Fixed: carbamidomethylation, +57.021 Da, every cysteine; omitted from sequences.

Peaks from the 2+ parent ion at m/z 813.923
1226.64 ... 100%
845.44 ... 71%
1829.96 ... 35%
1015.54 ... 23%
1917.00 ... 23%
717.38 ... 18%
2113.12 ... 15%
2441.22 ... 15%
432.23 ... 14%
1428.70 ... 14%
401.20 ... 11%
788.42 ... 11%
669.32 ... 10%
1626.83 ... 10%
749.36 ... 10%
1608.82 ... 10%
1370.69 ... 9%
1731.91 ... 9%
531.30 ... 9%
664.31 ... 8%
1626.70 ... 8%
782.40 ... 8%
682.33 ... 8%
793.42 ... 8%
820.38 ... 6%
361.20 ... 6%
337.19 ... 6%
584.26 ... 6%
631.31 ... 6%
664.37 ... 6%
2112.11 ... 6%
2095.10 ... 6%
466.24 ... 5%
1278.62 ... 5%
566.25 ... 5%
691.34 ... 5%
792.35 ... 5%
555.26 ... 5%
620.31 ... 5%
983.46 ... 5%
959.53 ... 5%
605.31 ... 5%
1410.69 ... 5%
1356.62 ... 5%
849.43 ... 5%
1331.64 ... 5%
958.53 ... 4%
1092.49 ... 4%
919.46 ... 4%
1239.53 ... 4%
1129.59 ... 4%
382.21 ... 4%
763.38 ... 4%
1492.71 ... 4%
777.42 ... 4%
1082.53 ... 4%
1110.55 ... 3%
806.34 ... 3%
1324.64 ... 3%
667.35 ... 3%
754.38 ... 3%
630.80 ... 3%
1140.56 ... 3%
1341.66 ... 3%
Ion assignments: 361.20: y2, 382.21: internal-PNGI, 401.20: b4, 432.23: y3, 531.30: y4, 605.31: y11-17^2+, 669.32: b7, 717.38: y5, 782.40: b8, 788.42: y6, 845.44: y7, 958.53: y8, 959.53: y8 isotope, 1015.54: y9, 1129.59: y10, 1226.64: y11, 1324.64: y12-17, 1341.66: y12, 1410.69: y13-18, 1428.70: y13, 1626.83: parent
ID: VVSDPNGIGAWVAWR
Confidence in the match: 99%
Theoretical neutral mass: 1625.8314 Da
Bond coverage: 12 of 14
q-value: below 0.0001
From protein: lysozyme (LOC118964557, A0A8C7NG31)
Neutral mass: 1625.831 Da

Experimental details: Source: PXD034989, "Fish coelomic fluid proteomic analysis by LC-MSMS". Protein cleavage by trypsin. MS/MS acquired on timsTOF Pro.